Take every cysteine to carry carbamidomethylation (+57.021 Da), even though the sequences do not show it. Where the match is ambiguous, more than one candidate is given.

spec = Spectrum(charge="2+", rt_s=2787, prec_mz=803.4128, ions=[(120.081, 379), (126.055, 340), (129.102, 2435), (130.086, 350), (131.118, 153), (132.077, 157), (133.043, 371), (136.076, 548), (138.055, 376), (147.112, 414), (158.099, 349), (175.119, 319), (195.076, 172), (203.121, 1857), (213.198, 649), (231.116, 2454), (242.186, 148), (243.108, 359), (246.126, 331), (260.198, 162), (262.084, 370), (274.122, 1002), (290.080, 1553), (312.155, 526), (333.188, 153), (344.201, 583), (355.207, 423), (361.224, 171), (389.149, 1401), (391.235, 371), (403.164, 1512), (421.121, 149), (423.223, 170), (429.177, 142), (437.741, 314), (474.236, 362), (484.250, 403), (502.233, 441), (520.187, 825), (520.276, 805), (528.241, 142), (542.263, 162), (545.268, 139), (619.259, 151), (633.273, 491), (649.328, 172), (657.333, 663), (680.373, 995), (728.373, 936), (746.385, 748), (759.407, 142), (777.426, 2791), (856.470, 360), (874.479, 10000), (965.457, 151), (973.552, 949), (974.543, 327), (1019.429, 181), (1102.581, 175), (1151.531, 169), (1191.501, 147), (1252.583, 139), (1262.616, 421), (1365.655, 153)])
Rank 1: MVICEVPPPVEHAK
Confidence in the match: high, 99%
Competing matches: none found
PTMs: only the fixed ones; Chemical formula: C71H116N18O20S2; Precursor error: +3.5 ppm; Matched intensity: 77%; Bonds covered: 10 of 13; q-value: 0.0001
Ions assigned:
- y8, 874.479
- y7, 777.426
- b2, 231.116
- y1-H2O, 129.102
- a2, 203.121
- internal CE, 290.080
- internal ICE, 403.164
- internal CEV, 389.149
- internal IC, 274.122
- y6, 680.373
- y9, 973.552
- internal PPPVE, 520.276
- internal PPPVEH, 657.333
- b3, 344.201
- b5, 633.273
- internal VICE, 502.233
- y3, 355.207
- y11, 1262.616
- y1, 147.112
- y4, 484.250
- internal VPPP, 391.235
- C(cam) immonium, 133.043
- internal CE-CO, 262.084
- y8-H2O, 856.470
- y1-NH3, 130.086
- internal IC-CO, 246.126
- y8²⁺, 437.741
- y10, 1102.581
- internal EVPP, 423.223
- y7-H2O, 759.407

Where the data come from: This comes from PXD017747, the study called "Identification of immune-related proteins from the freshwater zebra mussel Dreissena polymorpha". The sample under study is from Dreissena polymorpha. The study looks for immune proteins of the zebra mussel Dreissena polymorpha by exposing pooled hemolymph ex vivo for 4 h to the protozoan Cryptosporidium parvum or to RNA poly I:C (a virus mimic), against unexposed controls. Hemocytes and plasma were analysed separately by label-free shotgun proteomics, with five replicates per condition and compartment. Proteins were digested with trypsin. Spectrometer: Q Exactive HF.